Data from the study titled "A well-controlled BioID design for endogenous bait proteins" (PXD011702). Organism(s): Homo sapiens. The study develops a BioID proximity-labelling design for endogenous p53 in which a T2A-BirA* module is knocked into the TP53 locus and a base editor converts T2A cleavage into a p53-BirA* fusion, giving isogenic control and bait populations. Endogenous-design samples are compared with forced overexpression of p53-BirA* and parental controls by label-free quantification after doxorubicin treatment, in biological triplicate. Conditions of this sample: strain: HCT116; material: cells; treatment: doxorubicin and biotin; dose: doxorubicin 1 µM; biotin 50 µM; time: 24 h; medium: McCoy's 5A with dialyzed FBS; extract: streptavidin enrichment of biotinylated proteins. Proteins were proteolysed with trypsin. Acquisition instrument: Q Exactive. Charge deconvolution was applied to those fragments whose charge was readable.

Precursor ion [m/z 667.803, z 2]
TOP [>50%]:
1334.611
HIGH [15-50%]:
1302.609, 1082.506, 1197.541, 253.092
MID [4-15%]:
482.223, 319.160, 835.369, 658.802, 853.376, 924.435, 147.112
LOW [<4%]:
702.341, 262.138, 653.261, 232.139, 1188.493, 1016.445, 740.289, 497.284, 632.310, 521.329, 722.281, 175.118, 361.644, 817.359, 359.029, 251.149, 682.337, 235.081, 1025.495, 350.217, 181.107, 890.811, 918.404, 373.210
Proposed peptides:
1) HDGTGGQSIYGDK: 0.99
Mods: none
Chemical formula: C55H83N17O22
Monoisotopic mass: 1333.5899 Da
Matched intensity: 47%
Backbone bonds with an ion: 10 of 12
Organism: Homo sapiens
Fragment annotation:
- y1, 147.112
- b2-H2O, 235.081
- b2, 253.092
- y2, 262.138
- y3, 319.160
- b8-H2O²⁺, 361.644
- y4, 482.223
- b7, 653.261
- prec-H2O²⁺, 658.802
- y6, 682.337
- b8-H2O, 722.281
- b8, 740.289
- b9-H2O, 835.369
- b9, 853.376
- y9, 924.435
- b10, 1016.445
- y10, 1025.495
- y11, 1082.506
- b12, 1188.493
- y12, 1197.541